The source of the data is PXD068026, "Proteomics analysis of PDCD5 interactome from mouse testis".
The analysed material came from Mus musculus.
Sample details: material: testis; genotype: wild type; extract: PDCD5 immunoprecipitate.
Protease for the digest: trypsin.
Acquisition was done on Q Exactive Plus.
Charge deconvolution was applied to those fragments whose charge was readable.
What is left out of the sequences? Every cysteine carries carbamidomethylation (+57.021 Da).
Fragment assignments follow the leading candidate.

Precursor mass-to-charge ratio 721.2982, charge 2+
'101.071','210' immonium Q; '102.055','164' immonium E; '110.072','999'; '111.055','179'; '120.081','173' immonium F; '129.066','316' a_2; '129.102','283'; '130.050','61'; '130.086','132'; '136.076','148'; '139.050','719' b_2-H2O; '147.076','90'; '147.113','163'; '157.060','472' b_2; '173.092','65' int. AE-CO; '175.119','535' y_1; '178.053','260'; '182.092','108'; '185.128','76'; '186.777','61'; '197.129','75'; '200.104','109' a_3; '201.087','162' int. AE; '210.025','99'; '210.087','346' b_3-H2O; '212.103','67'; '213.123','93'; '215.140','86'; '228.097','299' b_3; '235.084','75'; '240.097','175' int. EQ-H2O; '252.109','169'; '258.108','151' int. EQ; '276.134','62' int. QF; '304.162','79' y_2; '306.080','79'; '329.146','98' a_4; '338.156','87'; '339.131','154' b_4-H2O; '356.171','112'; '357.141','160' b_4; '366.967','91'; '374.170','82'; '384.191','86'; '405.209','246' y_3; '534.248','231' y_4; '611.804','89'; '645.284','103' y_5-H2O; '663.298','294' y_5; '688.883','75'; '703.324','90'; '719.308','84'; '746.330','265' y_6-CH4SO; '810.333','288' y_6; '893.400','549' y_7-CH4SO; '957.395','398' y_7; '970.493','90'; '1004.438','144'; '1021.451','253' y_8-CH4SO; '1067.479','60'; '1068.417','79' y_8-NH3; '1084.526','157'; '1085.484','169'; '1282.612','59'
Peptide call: (+42.01)-GGAEQFM(+15.99)EETER - 0.85
Mods: acetylation on the N-terminus and oxidation on M7
Theoretical neutral mass: 1440.5827 Da
Error: -0.6 ppm
Share of listed intensity explained: 60%
Cleavages seen: 10 of 11
Protein match: T-complex protein 1 subunit eta (Cct7, P80313)